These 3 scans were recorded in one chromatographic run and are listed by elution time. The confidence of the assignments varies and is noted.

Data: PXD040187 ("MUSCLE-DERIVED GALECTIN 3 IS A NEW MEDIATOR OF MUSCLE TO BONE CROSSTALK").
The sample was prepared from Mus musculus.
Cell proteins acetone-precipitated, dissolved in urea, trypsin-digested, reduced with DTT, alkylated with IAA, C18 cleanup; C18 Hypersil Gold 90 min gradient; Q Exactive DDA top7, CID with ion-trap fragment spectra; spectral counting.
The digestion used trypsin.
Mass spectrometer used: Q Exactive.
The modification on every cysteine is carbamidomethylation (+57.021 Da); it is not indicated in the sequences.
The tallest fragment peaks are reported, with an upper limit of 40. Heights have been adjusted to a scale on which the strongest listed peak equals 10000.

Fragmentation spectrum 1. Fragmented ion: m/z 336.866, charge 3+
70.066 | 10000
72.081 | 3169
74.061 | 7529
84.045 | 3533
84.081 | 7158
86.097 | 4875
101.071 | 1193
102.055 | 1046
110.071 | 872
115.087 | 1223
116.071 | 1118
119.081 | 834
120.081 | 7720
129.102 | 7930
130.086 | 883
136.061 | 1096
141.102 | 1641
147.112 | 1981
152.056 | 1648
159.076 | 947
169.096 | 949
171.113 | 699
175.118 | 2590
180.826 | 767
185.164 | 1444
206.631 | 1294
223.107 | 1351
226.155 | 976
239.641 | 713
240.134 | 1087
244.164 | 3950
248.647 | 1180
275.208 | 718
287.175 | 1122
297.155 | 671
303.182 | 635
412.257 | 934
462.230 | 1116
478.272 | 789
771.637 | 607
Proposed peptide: TPAQKAPAPK
Est. probability: 50%
Peak annotations:
70.066  imm(P)
74.061  y1^2
84.045  imm(Q-NH3)
84.081  imm(K-NH3)
101.071  imm(Q)
129.102  y1-H2O
130.086  y1-NH3
147.112  y1
171.113  a2
206.631  y4^2
226.155  y2-H2O
240.134  internal APA
244.164  y2
297.155  internal PAQ
303.182  y9^3
412.257  y4

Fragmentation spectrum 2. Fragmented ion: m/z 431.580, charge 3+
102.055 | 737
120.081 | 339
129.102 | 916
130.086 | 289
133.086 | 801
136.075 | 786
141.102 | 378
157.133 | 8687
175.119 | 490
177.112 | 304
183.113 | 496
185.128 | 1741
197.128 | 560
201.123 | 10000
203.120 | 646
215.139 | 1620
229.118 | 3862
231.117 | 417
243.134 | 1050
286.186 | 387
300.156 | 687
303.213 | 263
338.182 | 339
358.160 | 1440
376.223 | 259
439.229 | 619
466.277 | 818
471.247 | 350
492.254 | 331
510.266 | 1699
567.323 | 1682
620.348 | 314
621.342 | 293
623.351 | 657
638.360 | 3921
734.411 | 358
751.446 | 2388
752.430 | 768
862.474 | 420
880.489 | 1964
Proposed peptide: no peptide assigned

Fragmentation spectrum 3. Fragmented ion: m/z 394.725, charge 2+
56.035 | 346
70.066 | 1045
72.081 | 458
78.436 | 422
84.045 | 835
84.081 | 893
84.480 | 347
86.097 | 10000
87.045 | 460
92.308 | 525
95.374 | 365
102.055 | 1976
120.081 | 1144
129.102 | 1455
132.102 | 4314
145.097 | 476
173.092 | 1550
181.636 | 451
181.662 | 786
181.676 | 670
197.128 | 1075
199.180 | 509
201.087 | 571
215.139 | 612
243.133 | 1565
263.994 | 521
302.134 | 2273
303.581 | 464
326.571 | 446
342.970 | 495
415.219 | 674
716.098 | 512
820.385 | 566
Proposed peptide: no confident match